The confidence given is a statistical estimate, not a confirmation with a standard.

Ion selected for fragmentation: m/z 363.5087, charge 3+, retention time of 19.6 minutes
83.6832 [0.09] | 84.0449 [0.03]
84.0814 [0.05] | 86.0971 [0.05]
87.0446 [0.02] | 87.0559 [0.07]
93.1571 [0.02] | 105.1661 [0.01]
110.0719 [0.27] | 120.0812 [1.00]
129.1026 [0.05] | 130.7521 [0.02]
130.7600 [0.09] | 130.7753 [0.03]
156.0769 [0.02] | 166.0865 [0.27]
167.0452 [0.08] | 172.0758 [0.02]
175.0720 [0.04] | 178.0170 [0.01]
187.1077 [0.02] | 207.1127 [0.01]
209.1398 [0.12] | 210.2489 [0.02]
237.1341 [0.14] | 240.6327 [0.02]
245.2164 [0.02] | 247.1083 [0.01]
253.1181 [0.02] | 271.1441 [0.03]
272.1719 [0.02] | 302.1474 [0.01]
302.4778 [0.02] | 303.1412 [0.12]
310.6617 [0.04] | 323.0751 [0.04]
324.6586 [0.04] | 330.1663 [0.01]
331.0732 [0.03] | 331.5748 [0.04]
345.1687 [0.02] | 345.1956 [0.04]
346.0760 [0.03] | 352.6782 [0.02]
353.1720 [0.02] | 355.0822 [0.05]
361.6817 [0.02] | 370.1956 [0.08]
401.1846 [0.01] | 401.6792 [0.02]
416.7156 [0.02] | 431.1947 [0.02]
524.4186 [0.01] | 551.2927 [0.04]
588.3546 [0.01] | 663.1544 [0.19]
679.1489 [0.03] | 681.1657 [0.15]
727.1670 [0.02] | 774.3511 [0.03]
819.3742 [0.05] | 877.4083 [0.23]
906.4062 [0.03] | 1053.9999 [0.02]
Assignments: 84.0814 (K-NH3 immonium), 87.0559 (N immonium), 110.0719 (H immonium), 120.0812 (F immonium), 166.0865 (y1), 209.1398 (a2), 237.1341 (b2), 240.6327 (b4 2+), 253.1181 (y2), 324.6586 (b6-NH3 2+), 352.6782 (b7-H2O 2+), 353.1720 (b7-NH3 2+), 361.6817 (b7 2+), 551.2927 (b5), 819.3742 (b8-NH3), 906.4062 (b9-NH3)
Rank 1: HVKDANGNSF [0.99]
Chemical formula: C46H69N15O16; Calculated monoisotopic mass: 1087.5047 Da; Precursor error: -0.4 ppm; Explained intensity: 52%; Backbone bonds with an ion: 6 of 9; Measured neutral mass: 1087.504 Da; Stretches of unproven order: H1-V2, K3-D4, N6-G7

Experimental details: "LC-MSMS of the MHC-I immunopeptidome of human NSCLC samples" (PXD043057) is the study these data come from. The sample was prepared from Homo sapiens. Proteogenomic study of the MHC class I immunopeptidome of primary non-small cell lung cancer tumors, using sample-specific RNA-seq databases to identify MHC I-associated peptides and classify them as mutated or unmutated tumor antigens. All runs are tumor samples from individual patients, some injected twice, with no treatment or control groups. Prep note: protease digestion skipped. The mass spectrometer was orbitrap.